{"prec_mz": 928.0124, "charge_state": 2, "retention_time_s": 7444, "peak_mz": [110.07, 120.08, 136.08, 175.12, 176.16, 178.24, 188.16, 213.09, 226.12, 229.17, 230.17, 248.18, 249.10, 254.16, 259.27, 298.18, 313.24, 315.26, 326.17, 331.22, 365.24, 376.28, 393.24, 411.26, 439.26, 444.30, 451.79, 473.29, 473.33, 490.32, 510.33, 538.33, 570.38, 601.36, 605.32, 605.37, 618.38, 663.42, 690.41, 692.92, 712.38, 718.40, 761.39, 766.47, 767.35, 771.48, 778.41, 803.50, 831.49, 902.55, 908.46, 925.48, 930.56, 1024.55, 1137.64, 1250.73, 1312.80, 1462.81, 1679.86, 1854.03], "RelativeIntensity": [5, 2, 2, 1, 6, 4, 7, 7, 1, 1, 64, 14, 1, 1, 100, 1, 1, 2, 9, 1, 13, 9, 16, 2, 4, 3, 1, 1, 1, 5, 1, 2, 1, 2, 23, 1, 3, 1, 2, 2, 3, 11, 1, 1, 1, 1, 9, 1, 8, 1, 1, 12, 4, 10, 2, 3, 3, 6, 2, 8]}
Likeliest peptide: [+229.1629]-YPDIIVFC[+57.0215]QNK[+229.1629] (confidence 0.99)
PTMs: a TMT 6/10/11-plex tag on the N-terminus, carbamidomethylation on C8 and a TMT 6/10/11-plex tag on K11 | Chemical formula: C80[13C]8H137N17[15N]2O22S | Calculated mass: 1854.0115 Da | Precursor error: -0.7 ppm | Intensity explained: 55% | Cleavages seen: 9 of 10 | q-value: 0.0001 | Source protein: Uncharacterized FAD-linked oxidoreductase YgaK (ygaK, Q796Y5) | Protein positions: 32-42 | Organism: Bacillus subtilis | Measured neutral mass: 1854.010 Da | Residues the ladder does not order: P2-D3
Matched peaks:
120.08 F immonium
136.08 Y immonium
230.17 tag ion
326.17 PDI internal
365.24 a1+
376.28 y1+
393.24 b1+
439.26 PDII internal
473.29 y2-NH3+
490.32 y2+
538.33 PDIIV internal
601.36 y3-NH3+
605.32 b3+
618.38 y3+
690.41 a4+
718.40 b4+
761.39 y4-NH3+
778.41 y4+
803.50 a5+
831.49 b5+
908.46 y5-NH3+
925.48 y5+
930.56 b6+
1024.55 y6+
1137.64 y7+
1250.73 y8+
1462.81 y10+

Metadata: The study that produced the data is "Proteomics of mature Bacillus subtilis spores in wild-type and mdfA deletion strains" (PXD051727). The sample was prepared from Bacillus subtilis PY79. Peptides were generated by digestion with trypsin. MS used: Orbitrap Fusion.